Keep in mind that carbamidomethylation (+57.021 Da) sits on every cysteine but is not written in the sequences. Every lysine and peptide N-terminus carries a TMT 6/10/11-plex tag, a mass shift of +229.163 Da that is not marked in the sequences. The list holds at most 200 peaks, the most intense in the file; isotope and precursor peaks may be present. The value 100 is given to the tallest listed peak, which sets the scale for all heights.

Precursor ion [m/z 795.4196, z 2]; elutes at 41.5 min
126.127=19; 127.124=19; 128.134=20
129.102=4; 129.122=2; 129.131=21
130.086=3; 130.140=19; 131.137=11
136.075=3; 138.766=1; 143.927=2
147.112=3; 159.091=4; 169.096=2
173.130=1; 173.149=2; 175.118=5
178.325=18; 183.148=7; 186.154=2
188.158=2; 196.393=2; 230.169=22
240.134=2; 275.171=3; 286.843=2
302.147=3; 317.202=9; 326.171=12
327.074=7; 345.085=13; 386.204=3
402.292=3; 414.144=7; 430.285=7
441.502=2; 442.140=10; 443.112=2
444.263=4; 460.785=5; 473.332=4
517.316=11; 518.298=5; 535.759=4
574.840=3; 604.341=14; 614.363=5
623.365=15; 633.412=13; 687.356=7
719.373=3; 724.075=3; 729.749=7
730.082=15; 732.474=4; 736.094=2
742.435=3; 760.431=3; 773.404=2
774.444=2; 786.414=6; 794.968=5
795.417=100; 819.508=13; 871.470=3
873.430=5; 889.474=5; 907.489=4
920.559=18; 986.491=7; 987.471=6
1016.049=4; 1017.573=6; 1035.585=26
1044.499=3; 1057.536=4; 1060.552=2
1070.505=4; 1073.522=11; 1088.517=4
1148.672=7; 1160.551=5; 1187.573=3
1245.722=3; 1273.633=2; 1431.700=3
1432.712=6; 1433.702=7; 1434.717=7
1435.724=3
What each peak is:
175.118,y1 +R
604.341,y6
719.373,y7 +D
1073.522,y10 +PQE
1160.551,y11 +S
1273.633,y12 +L
317.202,b1 +S
430.285,b2 +L
517.316,b3 +S
614.363,b4 +P
742.435,b5 +Q
871.470,b6 +E
986.491,b7 +D
1057.536,b8 +A
302.147,y3-17
402.292,a2
786.414,precursor-18^2
795.417,precursor^2
230.169,cleaved tag
126.127,tag reporter
127.124,tag reporter
128.134,tag reporter
129.131,tag reporter
130.140,tag reporter
131.137,tag reporter
Putative peptide: SLSPQEDALTGSR (99%)
Chemical formula: C63[13C]4H113N18[15N]O25
Precursor error: -0.8 ppm
Intensity explained: 48%
Cleavages seen: 9 of 12
Protein match: Molybdenum cofactor sulfurase (MOCOS, Q96EN8)
Location: 528-540
Organism: Homo sapiens
Order not fixed by the main ion series: L9-S12

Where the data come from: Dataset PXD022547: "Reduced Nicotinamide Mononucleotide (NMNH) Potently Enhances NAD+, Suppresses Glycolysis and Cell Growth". Organism: Homo sapiens. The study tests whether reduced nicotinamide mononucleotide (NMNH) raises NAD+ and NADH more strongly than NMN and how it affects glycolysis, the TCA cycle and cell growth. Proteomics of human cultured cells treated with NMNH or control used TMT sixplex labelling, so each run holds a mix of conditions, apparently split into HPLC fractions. Experimental condition: material: cultured cells. Protease: trypsin. The instrument in this experiment was Orbitrap Fusion Lumos; ions were fragmented by HCD.